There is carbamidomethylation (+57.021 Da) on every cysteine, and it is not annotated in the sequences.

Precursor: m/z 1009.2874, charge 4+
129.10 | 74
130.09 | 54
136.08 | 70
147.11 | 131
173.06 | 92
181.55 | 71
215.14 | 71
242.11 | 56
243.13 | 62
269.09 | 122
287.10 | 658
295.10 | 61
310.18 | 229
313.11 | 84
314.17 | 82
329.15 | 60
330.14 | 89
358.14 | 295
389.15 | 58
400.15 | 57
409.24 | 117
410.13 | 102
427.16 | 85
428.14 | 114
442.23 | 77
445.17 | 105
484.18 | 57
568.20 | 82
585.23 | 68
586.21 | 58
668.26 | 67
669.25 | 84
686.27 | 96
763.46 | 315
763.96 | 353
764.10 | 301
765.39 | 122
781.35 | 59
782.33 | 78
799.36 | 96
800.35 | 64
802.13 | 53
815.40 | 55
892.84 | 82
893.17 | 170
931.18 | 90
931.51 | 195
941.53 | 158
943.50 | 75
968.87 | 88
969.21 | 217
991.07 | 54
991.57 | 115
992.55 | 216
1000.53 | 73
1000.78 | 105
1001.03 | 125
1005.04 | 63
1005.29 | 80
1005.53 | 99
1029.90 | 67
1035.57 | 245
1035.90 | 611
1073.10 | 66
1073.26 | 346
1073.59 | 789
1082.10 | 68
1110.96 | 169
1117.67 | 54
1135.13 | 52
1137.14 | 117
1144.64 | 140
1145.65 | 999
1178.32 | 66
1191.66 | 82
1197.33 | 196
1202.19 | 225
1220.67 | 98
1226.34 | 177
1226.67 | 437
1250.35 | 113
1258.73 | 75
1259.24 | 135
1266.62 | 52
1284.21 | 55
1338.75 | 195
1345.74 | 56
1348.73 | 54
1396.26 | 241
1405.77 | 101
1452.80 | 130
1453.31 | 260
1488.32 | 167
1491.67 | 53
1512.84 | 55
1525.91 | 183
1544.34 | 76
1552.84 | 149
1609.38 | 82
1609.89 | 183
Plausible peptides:
- DGNASGTTLLEALDCILPPTRPTDK[+56.0262]PLRLPLQDVYK [strong]
Modified residues: propionylation on K25; Error: +0.3 ppm; Matched intensity: 80%; Cleavages seen: 20 of 35; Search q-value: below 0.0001; Measured neutral mass: 4033.120 Da
Peak labels:
* 147.11 = y1
* 310.18 = y2
* 409.24 = y3
* 1525.91 = y12
* 763.46 = y12^2+
* 1145.65 = y19^2+
* 764.10 = y19^3+
* 1202.19 = y20^2+
* 1258.73 = y21^2+
* 1338.75 = y22^2+
* 892.84 = y22^3+
* 1396.26 = y23^2+
* 931.18 = y23^3+
* 1452.80 = y24^2+
* 968.87 = y24^3+
* 1488.32 = y25^2+
* 992.55 = y25^3+
* 1552.84 = y26^2+
* 1035.57 = y26^3+
* 1609.38 = y27^2+
* 1073.26 = y27^3+
* 1110.96 = y28^3+
* 1144.64 = y29^3+
* 1178.32 = y30^3+
* 1197.33 = y31^3+
* 1226.34 = y32^3+
* 173.06 = b2
* 287.10 = b3
* 358.14 = b4
* 445.17 = b5
* 129.10 = y1-H2O
* 130.09 = y1-NH3
* 1137.14 = y19-NH3^2+
* 1544.34 = y26-NH3^2+
* 269.09 = b3-H2O
* 427.16 = b5-H2O
* 428.14 = b5-NH3
* 484.18 = b6-H2O
* 585.23 = b7-H2O
* 586.21 = b7-NH3
* 686.27 = b8-H2O
* 799.36 = b9-H2O
* 800.35 = b9-NH3
* 330.14 = a4
* 1005.04 = parent-NH3^4+
* 215.14 = int. TL
* 243.13 = int. LE
* 314.17 = int. LEA
* 389.15 = int. LDC
* 136.08 = immonium Y
* 763.96 = y12^2+ M+1
* 893.17 = y22^3+ M+1
* 931.51 = y23^3+ M+1
* 969.21 = y24^3+ M+1
* 1005.29 = parent-NH3^4+ M+1
* 1005.53 = parent-NH3^4+ M+2
* 1035.90 = y26^3+ M+1
* 1073.59 = y27^3+ M+1
* 1226.67 = y32^3+ M+1
* 1259.24 = y21^2+ M+1
* 1453.31 = y24^2+ M+1
* 1609.89 = y27^2+ M+1

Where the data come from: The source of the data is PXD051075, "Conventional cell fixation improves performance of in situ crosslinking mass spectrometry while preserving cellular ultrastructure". The study covers Escherichia coli and Homo sapiens. The study tests whether pre-fixing cells with 4% formaldehyde, optionally followed by Triton X-100 permeabilization, preserves cell structure and improves in situ protein labeling and crosslinking for crosslinking mass spectrometry. These runs are monovalent NHS-ester labeling experiments in A549 lung carcinoma cells, comparing live cells with formaldehyde-fixed and fixed plus permeabilized cells, to measure the percent of the proteome labeled. Sample details: strain: A549; material: cells; treatment: no fixation; dose: 1 mM labeling reagent; time: 30 min labeling; medium: Ham's F-12K with 10% FBS. The peptides result from digestion with trypsin. The instrument in this experiment was Orbitrap Eclipse; ions were fragmented by HCD.